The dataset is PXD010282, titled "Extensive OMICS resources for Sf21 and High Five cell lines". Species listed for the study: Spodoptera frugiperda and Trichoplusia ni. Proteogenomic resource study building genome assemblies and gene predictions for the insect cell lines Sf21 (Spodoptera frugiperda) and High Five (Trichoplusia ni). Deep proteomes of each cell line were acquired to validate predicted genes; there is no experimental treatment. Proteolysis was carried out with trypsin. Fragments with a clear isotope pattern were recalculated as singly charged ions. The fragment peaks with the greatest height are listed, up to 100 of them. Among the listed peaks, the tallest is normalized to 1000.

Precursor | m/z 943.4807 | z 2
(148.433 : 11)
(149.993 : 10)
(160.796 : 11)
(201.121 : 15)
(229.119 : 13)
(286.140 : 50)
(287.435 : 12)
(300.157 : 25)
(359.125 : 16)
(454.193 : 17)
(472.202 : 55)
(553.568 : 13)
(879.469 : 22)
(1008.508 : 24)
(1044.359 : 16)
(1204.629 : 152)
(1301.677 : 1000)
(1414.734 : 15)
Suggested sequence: GDIADLPPVEIEGYLER [high]
Mods: none | Elemental formula: C84H132N20O29 | Theoretical neutral mass: 1884.9469 Da | Error: -0.0 ppm | Intensity explained: 93% | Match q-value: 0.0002 | Measured neutral mass: 1884.947 Da | Order not shown by the fragments: G1-I3, A4-D5, P8-V9, I11-R17
Marked peaks: [(229.119, "internal-DI"), (286.140, "b3"), (300.157, "internal-DIA"), (454.193, "b5-H2O"), (472.202, "b5"), (879.469, "y7"), (1008.508, "y8"), (1204.629, "y10"), (1301.677, "y11"), (1414.734, "y12")]